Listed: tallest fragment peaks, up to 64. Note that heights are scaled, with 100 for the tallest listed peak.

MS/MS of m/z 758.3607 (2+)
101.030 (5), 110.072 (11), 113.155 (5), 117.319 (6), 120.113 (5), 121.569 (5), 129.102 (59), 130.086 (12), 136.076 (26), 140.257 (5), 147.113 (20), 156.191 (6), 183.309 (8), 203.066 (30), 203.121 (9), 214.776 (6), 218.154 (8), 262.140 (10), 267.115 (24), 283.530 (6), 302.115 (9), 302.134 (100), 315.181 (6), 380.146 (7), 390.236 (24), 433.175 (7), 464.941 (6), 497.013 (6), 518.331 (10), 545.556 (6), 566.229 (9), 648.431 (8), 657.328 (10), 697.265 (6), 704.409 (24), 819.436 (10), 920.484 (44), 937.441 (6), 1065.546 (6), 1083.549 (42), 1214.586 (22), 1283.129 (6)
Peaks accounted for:
y1: 147.11
y2: 262.14
y3: 390.24
y4: 518.33
y5: 704.41
y6: 819.44
y7: 920.48
y8: 1083.55
y9: 1214.59
y10 2+: 657.33
b2: 203.07
b3: 302.13
b4: 433.18
y1-H2O: 129.10
y1-NH3: 130.09
y8-H2O: 1065.55
internal-DW: 302.12
internal-WK: 315.18
internal-YTD: 380.15
internal-YTDW: 566.23
imm. Y: 136.08
Call: SDVMYTDWKKDK (firm)
Precursor mass error: -0.5 ppm
Bonds covered: 10 of 11
Organism: Homo sapiens
Neutral mass: 1514.707 Da
Residues the ladder does not order: S1-D2

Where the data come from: The specimen is from Homo sapiens. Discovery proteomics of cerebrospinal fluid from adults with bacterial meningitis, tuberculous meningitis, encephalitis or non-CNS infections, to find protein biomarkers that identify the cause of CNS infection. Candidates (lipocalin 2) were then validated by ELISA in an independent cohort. Sample conditions: material: cerebrospinal fluid. Digestion enzyme: trypsin. Acquisition was done on Q Exactive HF.